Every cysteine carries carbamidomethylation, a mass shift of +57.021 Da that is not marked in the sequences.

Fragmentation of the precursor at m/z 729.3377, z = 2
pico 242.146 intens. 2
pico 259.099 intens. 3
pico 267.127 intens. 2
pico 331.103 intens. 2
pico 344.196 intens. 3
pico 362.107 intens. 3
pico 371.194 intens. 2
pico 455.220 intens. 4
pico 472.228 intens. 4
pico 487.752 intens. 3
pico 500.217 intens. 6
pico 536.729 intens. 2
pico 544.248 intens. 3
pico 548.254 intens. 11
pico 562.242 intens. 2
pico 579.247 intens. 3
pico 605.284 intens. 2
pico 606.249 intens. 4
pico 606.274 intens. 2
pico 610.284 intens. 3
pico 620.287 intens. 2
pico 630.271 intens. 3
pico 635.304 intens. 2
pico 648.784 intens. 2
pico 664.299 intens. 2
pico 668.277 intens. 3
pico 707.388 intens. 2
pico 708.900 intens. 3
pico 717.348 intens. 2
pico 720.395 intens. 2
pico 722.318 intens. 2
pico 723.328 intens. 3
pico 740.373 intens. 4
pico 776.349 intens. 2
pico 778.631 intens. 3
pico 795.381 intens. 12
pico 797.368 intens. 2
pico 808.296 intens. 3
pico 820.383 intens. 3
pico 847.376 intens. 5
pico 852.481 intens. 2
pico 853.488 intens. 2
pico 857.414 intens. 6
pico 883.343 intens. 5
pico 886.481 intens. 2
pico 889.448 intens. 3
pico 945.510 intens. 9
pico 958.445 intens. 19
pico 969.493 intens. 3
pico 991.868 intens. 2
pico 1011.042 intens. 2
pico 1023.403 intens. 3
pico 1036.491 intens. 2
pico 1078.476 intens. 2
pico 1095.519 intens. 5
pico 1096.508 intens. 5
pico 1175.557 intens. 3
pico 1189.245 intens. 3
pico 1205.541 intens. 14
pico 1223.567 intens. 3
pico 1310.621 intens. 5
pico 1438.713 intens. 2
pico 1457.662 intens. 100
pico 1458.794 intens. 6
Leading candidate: SFQHYCAEFIR - 0.99
Modified residues: only the fixed ones
Molecular formula: C66H92N18O18S
Precursor error: +3.5 ppm
Explained intensity: 53%
Backbone bonds with an ion: 5 of 10
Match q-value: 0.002
Measured neutral mass: 1456.661 Da
Labelled peaks: 795.381 y6, 958.445 y7, 1095.519 y8, 548.254 y8^2+, 1223.567 y9, 500.217 b4, 1023.403 b8, 1078.476 y8-NH3, 1205.541 y9-H2O, 472.228 a4, 1457.662 prec

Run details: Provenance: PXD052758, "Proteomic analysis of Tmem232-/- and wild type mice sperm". The specimen is from Mus musculus. Conditions of this sample: material: sperm from caudal epididymis; time: 8 weeks old; multiplexed genotypes: Tmem232 knockout and wild type. Proteolysis was carried out with trypsin. For these measurements the instrument was timsTOF Pro. Peaks come from MaxQuant's processed lists, in which most multiply charged fragments are given as 1+.